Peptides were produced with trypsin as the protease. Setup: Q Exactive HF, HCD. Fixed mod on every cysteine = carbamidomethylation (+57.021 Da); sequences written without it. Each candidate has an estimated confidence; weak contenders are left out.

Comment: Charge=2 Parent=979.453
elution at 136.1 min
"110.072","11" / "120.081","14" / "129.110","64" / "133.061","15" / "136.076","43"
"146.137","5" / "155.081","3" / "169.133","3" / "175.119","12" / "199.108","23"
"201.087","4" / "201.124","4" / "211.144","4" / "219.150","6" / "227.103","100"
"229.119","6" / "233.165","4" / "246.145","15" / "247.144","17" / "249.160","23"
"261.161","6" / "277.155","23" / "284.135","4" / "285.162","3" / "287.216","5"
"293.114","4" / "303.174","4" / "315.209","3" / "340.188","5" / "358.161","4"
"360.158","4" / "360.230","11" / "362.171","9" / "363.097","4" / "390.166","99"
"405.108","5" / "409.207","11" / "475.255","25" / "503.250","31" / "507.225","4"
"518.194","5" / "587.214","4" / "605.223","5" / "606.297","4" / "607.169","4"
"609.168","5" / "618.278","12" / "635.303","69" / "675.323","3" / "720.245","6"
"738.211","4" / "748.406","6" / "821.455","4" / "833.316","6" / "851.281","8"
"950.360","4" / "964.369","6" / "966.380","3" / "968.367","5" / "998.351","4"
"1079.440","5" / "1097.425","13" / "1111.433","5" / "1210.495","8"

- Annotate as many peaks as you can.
  internal-PEY 390.17; y5 635.30; immonium Y 136.08; internal-IPEY 503.25; b2 247.14; y2 246.15; y1 133.06; immonium F 120.08; b9 1097.43; y5-NH3 618.28; b3 360.23; y3 409.21; b10 1210.50; a2 219.15; y2-NH3 229.12; internal-CDEL 518.19; internal-CDE 405.11; internal-IPE 340.19; internal-DEL 358.16; b5 606.30; internal-DSC 363.10; internal-IMD 360.16; internal-FIMD 507.23; b6-H2O 675.32

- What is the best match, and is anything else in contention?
    VFIMDSCDELIPEYLN 98%

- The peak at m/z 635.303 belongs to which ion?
  The ion y5 accounts for m/z 635.303: the last 5 residues (PEYLN), charge 1+.